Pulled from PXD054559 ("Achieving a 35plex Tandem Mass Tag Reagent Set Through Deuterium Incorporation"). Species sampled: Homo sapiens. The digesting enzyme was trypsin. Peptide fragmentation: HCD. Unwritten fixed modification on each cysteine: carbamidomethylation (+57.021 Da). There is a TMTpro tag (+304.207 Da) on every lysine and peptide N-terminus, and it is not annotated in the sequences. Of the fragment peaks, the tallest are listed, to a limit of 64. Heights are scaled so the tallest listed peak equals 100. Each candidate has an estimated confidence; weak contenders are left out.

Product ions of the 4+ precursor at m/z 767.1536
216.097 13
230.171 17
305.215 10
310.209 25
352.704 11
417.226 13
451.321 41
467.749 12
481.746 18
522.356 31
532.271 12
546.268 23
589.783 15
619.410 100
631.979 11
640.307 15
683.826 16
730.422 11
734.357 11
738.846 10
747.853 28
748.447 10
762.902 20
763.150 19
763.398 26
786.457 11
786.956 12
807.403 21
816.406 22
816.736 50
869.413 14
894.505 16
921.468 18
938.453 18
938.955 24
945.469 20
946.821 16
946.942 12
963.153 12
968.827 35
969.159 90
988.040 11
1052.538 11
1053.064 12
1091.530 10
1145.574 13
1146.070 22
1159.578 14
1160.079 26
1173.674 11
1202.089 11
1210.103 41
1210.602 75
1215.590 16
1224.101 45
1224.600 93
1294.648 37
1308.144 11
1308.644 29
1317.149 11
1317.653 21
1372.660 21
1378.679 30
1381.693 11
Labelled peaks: 451.321 y1, 522.356 y2, 619.410 y3, 310.209 y3++, 748.447 y4, 1173.674 y8, 786.457 y11++, 988.040 y15++, 352.704 b3++, 417.226 b4++, 481.746 b5++, 1091.530 b6, 546.268 b6++, 589.783 b7++, 640.307 b8++, 683.826 b9++, 747.853 b10++, 1159.578 b17++, 1224.101 b18++, 816.406 b18+++, 1308.144 b20++, 738.846 b10-H2O++, 938.453 b13-NH3++, 1215.590 b18-NH3++, 762.902 precursor-NH3++++, 216.097 int(SQ), 305.215 whole tag, 763.150 precursor-NH3++++ M+1, 763.398 precursor-NH3++++ M+2, 786.956 y11++ M+1, 816.736 b18+++ M+1, 938.955 b13-NH3++ M+1, 1160.079 b17++ M+1, 1224.600 b18++ M+1, 1308.644 b20++ M+1
Peptide: RNEEEESTSQIERPLSQEPAK, probability 0.99
Modifications: only the fixed ones
Mass error: -2.3 ppm
Bonds covered: 13 of 20
Source protein: RNA-binding protein 34 (RBM34, P42696)
Position in protein: 84-104
Organism: Homo sapiens